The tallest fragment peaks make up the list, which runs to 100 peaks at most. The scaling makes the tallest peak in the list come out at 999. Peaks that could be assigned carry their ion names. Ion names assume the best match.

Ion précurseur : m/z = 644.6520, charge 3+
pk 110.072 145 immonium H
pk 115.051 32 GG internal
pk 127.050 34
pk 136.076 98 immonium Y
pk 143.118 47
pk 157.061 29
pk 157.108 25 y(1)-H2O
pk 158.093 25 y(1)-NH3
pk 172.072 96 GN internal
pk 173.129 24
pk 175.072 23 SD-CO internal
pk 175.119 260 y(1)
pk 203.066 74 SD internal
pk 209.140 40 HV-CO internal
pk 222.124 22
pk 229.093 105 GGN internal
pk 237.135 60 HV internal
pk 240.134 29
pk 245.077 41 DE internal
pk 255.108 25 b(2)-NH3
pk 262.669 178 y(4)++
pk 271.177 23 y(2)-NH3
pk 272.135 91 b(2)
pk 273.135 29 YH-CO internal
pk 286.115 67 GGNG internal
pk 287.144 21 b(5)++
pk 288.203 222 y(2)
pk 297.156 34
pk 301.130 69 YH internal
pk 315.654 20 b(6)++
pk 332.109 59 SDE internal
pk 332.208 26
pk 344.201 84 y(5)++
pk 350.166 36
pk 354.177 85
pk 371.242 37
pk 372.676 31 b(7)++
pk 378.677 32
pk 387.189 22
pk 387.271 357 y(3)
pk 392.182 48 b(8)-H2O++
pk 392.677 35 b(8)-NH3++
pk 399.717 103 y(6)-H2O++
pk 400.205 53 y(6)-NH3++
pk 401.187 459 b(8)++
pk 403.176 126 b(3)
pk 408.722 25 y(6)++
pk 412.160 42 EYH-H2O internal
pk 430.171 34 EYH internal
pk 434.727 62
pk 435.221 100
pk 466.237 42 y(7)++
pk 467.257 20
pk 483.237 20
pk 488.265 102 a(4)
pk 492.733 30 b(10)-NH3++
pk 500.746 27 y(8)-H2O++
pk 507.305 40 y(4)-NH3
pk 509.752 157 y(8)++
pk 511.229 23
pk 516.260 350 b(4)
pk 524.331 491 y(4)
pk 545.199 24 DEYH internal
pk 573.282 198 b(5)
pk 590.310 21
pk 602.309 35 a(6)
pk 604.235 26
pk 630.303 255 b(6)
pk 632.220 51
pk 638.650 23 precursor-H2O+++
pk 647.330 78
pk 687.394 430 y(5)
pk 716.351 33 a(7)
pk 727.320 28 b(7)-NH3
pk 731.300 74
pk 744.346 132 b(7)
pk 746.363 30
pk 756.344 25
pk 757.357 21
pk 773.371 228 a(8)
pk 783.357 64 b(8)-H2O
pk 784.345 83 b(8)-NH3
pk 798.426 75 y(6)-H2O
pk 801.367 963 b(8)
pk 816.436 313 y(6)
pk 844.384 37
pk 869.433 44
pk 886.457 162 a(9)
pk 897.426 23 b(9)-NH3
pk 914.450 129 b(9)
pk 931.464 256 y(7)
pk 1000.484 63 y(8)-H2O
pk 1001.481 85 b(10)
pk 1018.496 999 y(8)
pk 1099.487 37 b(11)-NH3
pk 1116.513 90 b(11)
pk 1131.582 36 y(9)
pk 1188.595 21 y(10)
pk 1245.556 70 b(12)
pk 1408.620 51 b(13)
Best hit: RDMLGGNGISDEYHVIR
Conf.: 0.99
Could also be: n/a
Mods: none
Chemical formula: C81H130N26O27S
Theoretical neutral mass: 1930.9319 Da
Error: +1.2 ppm
Matched intensity: 90%
Observed mass: 1930.934 Da
Order not fixed by the main ion series: R1-D2

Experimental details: Organism(s): Homo sapiens. The data were collected using HCD fragmentation.